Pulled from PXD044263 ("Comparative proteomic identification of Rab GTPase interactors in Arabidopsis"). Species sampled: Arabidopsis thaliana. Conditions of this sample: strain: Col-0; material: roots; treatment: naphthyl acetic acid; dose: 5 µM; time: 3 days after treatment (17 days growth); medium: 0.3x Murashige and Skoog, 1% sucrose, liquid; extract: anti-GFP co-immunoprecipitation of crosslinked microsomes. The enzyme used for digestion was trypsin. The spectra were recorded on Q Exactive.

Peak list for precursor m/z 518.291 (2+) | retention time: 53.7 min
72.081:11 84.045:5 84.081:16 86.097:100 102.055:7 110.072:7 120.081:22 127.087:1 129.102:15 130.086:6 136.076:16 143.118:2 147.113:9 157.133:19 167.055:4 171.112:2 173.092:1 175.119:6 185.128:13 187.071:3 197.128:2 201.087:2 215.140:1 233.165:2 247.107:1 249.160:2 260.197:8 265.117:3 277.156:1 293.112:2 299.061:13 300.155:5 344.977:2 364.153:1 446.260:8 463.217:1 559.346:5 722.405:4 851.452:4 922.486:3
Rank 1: LAEYLGELK
Confidence: 0.99
Close rivals: none
Modified residues: none; Formula: C48H78N10O15; Matched intensity: 78%; Cleavages seen: 7 of 8; Observed mass: 1034.567 Da
What each peak is: 147.113 is y1, 260.197 is y2, 446.260 is y4, 559.346 is y5, 722.405 is y6, 851.452 is y7, 922.486 is y8, 185.128 is b2, 129.102 is y1-H2O, 130.086 is y1-NH3, 157.133 is a2, 143.118 is internal LG-CO, 171.112 is internal LG, 173.092 is internal AE-CO, 187.071 is internal GE, 201.087 is internal AE, 249.160 is internal YL-CO, 265.117 is internal EY-CO, 277.156 is internal YL, 293.112 is internal EY, 300.155 is internal LGE, 463.217 is internal EYLG, 84.045 is E-H2O immonium, 84.081 is K-NH3 immonium, 86.097 is L/I immonium, 102.055 is E immonium, 136.076 is Y immonium